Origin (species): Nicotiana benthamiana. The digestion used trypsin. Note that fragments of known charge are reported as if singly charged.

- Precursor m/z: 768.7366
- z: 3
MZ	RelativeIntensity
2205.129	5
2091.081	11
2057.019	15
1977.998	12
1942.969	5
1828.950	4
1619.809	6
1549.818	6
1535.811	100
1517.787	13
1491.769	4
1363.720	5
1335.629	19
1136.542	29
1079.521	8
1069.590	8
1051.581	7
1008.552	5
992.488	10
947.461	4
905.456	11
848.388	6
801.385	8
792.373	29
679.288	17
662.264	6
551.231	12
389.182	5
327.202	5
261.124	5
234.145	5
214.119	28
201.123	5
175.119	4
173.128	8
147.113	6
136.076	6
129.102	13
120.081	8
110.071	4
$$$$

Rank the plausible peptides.
VNITEKPLSSVGSSLLQSDDSK [almost certain]

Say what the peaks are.
147.113  y1
234.145  y2
551.231  y5
679.288  y6
792.373  y7
905.456  y8
992.488  y9
1079.521  y10
1136.542  y11
1619.809  y16
1977.998  y19
2091.081  y20
2205.129  y21
214.119  b2
327.202  b3
1069.590  b10
129.102  y1-H2O
662.264  y6-NH3
1051.581  b10-H2O
173.128  internal-LS-CO
201.123  internal-LS